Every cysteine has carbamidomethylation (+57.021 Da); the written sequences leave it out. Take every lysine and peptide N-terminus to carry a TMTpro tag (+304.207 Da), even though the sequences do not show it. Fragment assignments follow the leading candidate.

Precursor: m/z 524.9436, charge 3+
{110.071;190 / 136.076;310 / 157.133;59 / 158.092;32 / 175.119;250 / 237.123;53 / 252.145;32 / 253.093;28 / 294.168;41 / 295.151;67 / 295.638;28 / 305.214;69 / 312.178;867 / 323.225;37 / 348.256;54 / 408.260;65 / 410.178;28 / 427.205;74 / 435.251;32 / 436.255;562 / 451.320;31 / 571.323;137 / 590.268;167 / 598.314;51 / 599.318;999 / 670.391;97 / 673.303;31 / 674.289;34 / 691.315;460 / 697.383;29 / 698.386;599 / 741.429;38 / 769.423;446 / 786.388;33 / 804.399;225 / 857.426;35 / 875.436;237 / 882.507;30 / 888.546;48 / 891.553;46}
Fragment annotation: 110.071 = imm(H), 136.076 = imm(Y), 158.092 = y1-NH3, 175.119 = y1, 253.093 = internal-DH, 294.168 = y2-H2O, 295.151 = y2-NH3, 295.638 = y4++, 305.214 = cleaved tag, 312.178 = y2, 408.260 = a1, 410.178 = y3-NH3, 427.205 = y3, 436.255 = b1, 571.323 = a2, 590.268 = y4, 599.318 = b2, 670.391 = a3, 673.303 = y5-H2O, 674.289 = y5-NH3, 691.315 = y5, 698.386 = b3, 741.429 = a4, 769.423 = b4, 786.388 = y6-H2O, 804.399 = y6, 857.426 = y7-H2O, 875.436 = y7, 882.507 = b5
Match: MYVALTYDHR
How sure: high, 99%
Modified residues: only the fixed ones | Elemental formula: C65[13C]7H110N16[15N]2O19S | Theoretical neutral mass: 1571.8091 Da | Precursor error: -0.1 ppm | From protein: Dihydrolipoyllysine-residue succinyltransferase component of 2-oxoglutarate dehydrogenase complex, mitochondrial (Dlst, Q01205) | Position in protein: 417-426 | Organism: Rattus norvegicus

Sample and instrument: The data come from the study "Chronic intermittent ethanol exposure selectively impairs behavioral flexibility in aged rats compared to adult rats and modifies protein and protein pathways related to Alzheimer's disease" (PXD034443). Organism of origin: Rattus norvegicus. The protease here was trypsin. MS used: Q Exactive HF.